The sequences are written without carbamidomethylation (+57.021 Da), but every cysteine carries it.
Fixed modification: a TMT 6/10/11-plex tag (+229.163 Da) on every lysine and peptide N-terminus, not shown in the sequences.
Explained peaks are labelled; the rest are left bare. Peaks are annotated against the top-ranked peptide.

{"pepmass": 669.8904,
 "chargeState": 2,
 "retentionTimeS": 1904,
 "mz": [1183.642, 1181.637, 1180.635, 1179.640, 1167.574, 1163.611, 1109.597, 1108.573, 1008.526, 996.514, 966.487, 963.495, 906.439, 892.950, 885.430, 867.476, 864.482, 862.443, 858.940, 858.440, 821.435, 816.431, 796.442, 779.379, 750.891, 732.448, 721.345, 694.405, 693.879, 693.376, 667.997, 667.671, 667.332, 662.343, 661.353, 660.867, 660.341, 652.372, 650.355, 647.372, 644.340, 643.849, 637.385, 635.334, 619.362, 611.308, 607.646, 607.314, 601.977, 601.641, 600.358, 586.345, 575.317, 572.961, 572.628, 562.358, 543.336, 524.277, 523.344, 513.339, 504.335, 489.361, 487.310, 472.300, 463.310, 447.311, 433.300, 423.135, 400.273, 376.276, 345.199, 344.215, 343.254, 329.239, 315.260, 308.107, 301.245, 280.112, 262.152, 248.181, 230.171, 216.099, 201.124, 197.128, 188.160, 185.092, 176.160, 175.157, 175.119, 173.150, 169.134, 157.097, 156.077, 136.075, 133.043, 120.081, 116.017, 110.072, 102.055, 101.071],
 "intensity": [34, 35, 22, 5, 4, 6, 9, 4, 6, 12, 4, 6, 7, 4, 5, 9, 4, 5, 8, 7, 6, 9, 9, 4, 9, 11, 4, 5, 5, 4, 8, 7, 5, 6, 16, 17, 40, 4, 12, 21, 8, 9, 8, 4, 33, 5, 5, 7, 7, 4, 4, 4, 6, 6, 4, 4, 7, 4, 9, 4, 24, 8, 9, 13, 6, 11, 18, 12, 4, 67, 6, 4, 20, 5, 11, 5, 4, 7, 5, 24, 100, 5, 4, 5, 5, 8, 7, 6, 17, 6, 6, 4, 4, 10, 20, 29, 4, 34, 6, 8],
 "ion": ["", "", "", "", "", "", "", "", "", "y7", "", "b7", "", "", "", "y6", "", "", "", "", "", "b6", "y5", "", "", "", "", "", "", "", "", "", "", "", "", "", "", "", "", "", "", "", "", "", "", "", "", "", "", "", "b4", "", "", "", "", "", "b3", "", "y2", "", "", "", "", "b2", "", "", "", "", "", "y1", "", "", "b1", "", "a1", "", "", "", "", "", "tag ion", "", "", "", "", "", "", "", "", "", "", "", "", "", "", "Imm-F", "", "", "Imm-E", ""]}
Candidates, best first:
1. IEAGSEFK	secure
Chemical formula: C55[13C]8H101N11[15N]2O18
Calculated monoisotopic mass: 1337.7597 Da
Precursor error: +4.9 ppm
Backbone bonds with an ion: 6 of 7
Stretches of unproven order: S5-E6

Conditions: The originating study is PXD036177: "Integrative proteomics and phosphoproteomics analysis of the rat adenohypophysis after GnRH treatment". Species: Rattus norvegicus. Sample details: material: adenohypophysis; multiplexed conditions: negative control and GnRH (gonadorelin) treated. Protein cleavage by trypsin. Acquisition details: instrument Q Exactive HF, fragmentation HCD.